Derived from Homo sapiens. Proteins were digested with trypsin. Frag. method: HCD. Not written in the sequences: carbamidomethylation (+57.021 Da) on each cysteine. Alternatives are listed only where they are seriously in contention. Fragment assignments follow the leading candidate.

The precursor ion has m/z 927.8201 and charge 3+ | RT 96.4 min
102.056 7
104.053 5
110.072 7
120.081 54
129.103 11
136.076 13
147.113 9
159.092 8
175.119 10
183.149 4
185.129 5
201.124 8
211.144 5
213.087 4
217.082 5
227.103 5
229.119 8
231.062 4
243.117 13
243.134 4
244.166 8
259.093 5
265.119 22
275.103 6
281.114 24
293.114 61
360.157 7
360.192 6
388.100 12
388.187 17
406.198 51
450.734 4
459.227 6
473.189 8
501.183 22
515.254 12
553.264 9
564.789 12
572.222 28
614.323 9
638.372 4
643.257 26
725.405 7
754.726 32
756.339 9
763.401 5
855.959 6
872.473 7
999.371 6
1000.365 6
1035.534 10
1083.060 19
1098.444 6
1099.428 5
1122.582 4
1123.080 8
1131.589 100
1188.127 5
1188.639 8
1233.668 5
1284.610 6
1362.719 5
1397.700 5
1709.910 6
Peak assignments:
y1 +R	175.119
y6	638.372
y7 +S	725.405
y8 +F	872.473
y9 +Y	1035.534
y11 +VV	1233.668
y12 +E	1362.719
y15 +PLH	1709.910
y19^2	1083.060
y20^2 +P	1131.589
y21^2 +L	1188.127
b2 +EY	293.114
b3 +L	406.198
y20-18^2	1122.582
y20-17^2	1123.080
b2-18	275.103
b3-18	388.187
a1	102.056
a2	265.119
int. LP-28	183.149
int. AL	185.129
int. EV-28	201.124
int. LP	211.144
int. PE	227.103
int. EV	229.119
int. PPETQ	553.264
immonium H	110.072
immonium F	120.081
immonium Y	136.076
y21^2 13C	1188.639
Possible peptides: {"EYLLPPETQPLHEVVYFSAAHALR as its M+1 isotope": "good"}
Modifications: none; Share of listed intensity explained: 59%; Bond coverage: 12 of 23; Taxon: Homo sapiens; Neutral mass: 2780.438 Da (M+1 peak); Residues the ladder does not order: E1-Y2, P6-Q9, P10-H12, A19-L23